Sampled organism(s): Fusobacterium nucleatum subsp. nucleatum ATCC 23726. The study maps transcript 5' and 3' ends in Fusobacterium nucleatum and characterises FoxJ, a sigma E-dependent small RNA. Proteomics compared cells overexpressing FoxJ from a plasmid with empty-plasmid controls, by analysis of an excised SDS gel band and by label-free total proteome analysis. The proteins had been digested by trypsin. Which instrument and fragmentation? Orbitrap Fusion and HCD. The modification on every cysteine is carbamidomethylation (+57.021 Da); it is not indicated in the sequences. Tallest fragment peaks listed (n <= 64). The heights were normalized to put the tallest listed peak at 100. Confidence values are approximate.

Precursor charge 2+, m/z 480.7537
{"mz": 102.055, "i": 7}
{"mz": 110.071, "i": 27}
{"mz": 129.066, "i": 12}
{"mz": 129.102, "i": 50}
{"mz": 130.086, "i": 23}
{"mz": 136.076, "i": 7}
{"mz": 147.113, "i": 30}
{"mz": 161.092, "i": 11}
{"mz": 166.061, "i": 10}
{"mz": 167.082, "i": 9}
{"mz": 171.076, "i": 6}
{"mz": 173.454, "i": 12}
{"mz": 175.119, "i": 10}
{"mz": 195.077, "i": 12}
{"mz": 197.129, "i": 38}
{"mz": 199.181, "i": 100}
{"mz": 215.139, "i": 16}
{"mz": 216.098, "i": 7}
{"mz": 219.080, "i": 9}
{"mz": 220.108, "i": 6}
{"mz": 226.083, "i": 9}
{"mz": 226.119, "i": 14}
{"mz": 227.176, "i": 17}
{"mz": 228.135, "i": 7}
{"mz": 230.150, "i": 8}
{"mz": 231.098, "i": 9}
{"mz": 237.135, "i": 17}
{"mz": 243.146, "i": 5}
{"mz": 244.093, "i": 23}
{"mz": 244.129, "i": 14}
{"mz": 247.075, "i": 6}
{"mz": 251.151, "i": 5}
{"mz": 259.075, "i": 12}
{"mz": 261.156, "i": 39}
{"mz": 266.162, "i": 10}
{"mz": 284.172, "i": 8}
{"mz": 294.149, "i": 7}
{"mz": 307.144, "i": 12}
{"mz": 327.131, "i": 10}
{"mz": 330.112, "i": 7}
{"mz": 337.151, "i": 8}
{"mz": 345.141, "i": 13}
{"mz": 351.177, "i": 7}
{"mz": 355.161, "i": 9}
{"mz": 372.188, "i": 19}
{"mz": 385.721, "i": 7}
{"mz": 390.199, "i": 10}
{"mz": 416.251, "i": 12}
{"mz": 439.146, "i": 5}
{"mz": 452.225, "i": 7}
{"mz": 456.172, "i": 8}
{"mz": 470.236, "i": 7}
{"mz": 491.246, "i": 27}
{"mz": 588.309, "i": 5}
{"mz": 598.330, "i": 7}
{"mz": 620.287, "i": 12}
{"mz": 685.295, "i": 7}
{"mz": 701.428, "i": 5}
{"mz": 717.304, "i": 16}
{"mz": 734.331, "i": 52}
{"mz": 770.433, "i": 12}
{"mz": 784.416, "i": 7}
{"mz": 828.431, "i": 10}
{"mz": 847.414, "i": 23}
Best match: ILNETENK
Estimated confidence: confident
Elemental formula: C40H69N11O16
Calculated monoisotopic mass: 959.4924 Da
Explained intensity: 56%
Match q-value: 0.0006
Protein match: Probable D-serine dehydratase (dsdA, Q8RFX6)
Assigned peaks:
102.055: imm. E
129.102: y1-H2O
130.086: y1-NH3
147.113: y1
199.181: a2
216.098: int(NE-CO)
226.083: int(NE-H2O)
227.176: b2
228.135: int(LN)
231.098: int(ET)
243.146: y2-H2O
244.093: int(NE)
244.129: y2-NH3
261.156: y2
327.131: int(NET-H2O)
345.141: int(NET)
372.188: y3-H2O
390.199: y3
491.246: y4
620.287: y5
717.304: y6-NH3
734.331: y6
847.414: y7